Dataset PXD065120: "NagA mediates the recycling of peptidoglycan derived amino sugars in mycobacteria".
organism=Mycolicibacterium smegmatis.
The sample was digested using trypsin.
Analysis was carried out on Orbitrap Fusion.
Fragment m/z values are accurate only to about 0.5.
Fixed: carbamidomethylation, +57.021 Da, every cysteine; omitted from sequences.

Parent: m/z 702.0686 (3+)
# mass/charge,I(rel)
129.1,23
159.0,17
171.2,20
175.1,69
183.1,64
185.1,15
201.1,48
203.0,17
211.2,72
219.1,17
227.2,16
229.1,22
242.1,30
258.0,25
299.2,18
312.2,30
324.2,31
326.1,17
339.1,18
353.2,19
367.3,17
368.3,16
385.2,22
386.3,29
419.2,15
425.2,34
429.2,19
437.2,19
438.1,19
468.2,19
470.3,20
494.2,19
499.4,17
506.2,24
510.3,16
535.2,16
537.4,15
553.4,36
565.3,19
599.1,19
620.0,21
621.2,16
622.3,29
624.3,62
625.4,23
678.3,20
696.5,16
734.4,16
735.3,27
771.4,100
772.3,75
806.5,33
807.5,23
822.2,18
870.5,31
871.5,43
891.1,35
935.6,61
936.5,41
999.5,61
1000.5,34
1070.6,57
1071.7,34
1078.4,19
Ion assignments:
  175.1 y1
  312.2 y2
  425.2 y3
  553.4 y4
  624.3 y5
  771.4 y6
  386.3 y6 2+
  870.5 y7
  999.5 y8
  1070.6 y9
  891.1 y17 2+
  211.2 b2
  324.2 b3
  494.2 b5
  565.3 b6
  735.3 b8
  806.5 b9
  935.6 b10
  468.2 b10 2+
  183.1 a2
  537.4 a6
  625.4 y5 M+1
  936.5 b10 M+1
  1000.5 y8 M+1
  1071.7 y9 M+1
Sequence: LPLLGALGAEVAEVFAQLHR
Confidence: 0.98
Modified residues: none | Theoretical neutral mass: 2103.1841 Da | Share of listed intensity explained: 55% | Bonds covered: 16 of 19 | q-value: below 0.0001 | Source protein: Ferredoxin reductase (MSMEI_3512, I7FET0) | Location: 180-199 | Protein's organism: Mycolicibacterium smegmatis | Observed mass: 2103.184 Da | Order not fixed by the main ion series: L1-P2, L4-G5, L7-G8